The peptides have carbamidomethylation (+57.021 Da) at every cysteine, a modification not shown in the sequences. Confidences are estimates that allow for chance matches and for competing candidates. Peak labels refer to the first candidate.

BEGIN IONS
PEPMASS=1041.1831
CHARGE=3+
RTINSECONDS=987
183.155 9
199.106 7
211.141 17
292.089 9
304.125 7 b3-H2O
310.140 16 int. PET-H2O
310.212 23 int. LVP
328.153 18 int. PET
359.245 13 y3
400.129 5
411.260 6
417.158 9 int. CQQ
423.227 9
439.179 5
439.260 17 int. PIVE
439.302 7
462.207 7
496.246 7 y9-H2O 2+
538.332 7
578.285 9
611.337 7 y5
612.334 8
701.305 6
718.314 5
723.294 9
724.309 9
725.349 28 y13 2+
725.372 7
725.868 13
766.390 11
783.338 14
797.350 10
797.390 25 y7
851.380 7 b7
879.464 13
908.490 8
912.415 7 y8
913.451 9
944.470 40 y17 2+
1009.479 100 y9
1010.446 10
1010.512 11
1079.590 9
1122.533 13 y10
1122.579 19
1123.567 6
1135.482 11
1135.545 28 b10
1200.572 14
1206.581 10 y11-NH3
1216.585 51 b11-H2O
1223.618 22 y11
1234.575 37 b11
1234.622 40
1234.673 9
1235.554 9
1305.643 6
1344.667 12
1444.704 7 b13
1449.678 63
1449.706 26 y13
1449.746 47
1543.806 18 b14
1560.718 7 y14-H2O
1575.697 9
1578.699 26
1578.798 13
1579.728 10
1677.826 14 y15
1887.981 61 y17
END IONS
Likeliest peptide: YASICQQNGLVPIVEPETLPDGEHDLAR
Confidence: 0.90
Theoretical neutral mass: 3120.5186 Da
Error: +2.8 ppm
Cleavages seen: 13 of 27
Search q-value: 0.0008
Protein: Fructose-bisphosphate aldolase (A0A0K0DWR6)
Protein's organism: Strongyloides stercoralis
Precursor neutral mass: 3120.527 Da

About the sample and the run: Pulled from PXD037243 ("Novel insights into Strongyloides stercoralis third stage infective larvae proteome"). Organism(s): Strongyloides stercoralis. Conditions of this sample: material: infective third-stage larvae (iL3); time: 3 days agar plate culture; extract: RapiGest SF in TEAB lysate, tryptic digest. Digestion was done with trypsin. The instrument used was TripleTOF 5600.